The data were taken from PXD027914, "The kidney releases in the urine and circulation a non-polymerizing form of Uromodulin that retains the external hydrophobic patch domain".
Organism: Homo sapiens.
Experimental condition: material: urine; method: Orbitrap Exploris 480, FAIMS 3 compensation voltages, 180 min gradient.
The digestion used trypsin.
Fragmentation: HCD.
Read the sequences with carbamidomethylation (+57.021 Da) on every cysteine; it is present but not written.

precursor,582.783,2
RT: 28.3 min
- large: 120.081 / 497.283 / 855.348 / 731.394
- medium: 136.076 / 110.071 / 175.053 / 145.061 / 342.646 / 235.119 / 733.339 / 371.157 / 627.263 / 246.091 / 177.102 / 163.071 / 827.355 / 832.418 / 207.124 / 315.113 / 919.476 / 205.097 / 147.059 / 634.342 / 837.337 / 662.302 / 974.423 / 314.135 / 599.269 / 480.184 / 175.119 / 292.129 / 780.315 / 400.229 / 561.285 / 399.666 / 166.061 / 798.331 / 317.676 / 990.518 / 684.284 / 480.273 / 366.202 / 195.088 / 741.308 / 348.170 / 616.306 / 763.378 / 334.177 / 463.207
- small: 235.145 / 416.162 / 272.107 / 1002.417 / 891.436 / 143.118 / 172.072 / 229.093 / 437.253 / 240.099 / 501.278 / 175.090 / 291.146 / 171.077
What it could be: {"(carb)-MASTPHPPGAR": "85%"}
Molecular formula: C48H77N17O15S; Theoretical neutral mass: 1163.5506 Da; Share of listed intensity explained: 31%; Cleavages seen: 7 of 10; From protein: Glutaminyl-peptide cyclotransferase (QPCT, Q16769); Residues: 223-233; Taxon: Homo sapiens; Order not fixed by the main ion series: S3-T4, P8-A10
Matched peaks:
mz,ion
497.283,y5
731.394,y7
110.071,imm. H
175.053,b1
246.091,b2
315.113,b3-H2O
919.476,y9
147.059,a1
634.342,y6
175.119,y1
400.229,y4
317.676,y6++
990.518,y10
366.202,y7++
416.162,b4-H2O